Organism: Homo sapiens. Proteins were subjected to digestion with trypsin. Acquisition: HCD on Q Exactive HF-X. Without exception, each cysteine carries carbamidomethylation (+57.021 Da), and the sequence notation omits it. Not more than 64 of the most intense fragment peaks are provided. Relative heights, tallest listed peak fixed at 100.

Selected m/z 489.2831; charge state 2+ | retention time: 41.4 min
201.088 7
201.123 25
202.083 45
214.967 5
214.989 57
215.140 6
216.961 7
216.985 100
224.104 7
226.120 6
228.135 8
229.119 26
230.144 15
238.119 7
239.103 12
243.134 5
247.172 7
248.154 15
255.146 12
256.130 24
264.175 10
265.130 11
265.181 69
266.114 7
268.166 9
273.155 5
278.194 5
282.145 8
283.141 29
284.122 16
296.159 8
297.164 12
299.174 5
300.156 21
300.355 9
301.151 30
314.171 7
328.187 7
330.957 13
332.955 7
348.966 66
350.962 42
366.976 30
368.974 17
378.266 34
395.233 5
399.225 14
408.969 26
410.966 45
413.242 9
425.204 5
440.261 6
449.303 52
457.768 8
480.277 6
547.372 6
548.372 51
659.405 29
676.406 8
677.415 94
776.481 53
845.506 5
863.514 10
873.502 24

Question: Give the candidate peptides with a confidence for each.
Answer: NSVEVALNK(+4) (99%)

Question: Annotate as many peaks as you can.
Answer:
- 265.181: y2
- 378.266: y3
- 449.303: y4
- 548.372: y5
- 677.415: y6
- 776.481: y7
- 863.514: y8
- 202.083: b2
- 301.151: b3
- 247.172: y2-H2O
- 248.154: y2-NH3
- 659.405: y6-H2O
- 845.506: y8-H2O
- 283.141: b3-H2O
- 284.122: b3-NH3
- 273.155: a3
- 480.277: prec-H2O(2+)
- 201.123: internal-VE-CO
- 228.135: internal-LN
- 229.119: internal-VE
- 282.145: internal-EVA-H2O
- 299.174: internal-ALN
- 300.156: internal-EVA
- 328.187: internal-VEV
- 399.225: internal-VEVA
- 413.242: internal-EVAL

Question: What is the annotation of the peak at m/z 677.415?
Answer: m/z 677.415 is labelled y6, which refers to the last 6 residues (EVALNK), charge 1+.

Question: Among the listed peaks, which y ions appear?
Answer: y2, y3, y4, y5, y6, y7 and y8.

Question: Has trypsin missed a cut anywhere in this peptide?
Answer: No missed cleavages.